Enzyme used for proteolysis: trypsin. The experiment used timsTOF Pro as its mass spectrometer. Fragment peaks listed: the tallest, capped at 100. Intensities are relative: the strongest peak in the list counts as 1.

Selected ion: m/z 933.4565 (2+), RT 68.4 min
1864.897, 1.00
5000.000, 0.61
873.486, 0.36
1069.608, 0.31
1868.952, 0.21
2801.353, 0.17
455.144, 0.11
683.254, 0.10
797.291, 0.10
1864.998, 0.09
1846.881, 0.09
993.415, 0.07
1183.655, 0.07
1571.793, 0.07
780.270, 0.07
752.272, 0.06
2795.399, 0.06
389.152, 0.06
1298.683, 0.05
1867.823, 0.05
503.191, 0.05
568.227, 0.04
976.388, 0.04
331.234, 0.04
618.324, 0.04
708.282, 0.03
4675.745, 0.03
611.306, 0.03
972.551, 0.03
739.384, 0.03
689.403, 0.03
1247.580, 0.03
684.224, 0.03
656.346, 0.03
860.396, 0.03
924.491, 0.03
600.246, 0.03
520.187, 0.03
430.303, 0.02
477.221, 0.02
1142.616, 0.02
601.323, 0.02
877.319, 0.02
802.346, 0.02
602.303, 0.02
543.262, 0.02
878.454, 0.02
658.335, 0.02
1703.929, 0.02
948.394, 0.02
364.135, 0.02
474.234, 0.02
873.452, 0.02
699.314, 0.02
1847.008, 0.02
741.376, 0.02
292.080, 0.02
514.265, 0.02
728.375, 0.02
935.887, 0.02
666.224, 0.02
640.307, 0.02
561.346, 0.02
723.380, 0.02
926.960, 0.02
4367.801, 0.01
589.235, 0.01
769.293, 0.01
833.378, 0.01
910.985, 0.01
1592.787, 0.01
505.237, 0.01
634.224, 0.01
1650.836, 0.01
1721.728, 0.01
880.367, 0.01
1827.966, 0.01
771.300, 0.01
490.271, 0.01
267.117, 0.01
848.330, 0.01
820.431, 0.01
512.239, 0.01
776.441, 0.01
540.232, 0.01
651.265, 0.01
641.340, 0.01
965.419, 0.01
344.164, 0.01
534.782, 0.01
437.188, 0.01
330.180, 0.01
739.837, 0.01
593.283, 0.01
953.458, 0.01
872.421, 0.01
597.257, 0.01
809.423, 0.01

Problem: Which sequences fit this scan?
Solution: YMC[Carbamidomethyl]LDNPVPSQMVLAK
Match probability: 0.99
Close rivals: none

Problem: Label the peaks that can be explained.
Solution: 267.117 = a(2), 331.234 = y(3), 389.152 = internal C[Carbamidomethyl]LD, 430.303 = y(4), 455.144 = b(3), 503.191 = internal C[Carbamidomethyl]LDN, 520.187 = internal MC[Carbamidomethyl]LD, 540.232 = a(4), 543.262 = internal PSQMV, 561.346 = y(5), 568.227 = b(4), 656.346 = internal PSQMVL, 683.254 = b(5), 689.403 = y(6), 776.441 = y(7), 780.270 = b(6)-NH3, 797.291 = b(6), 873.486 = y(8), 877.319 = b(7)-NH3, 965.419 = a(8), 972.551 = y(9), 976.388 = b(8)-NH3, 993.415 = b(8), 1069.608 = y(10), 1183.655 = y(11), 1298.683 = y(12), 1571.793 = y(14)

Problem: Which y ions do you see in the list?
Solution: y3, y4, y5, y6, y7, y8, y9, y10, y11, y12 and y14.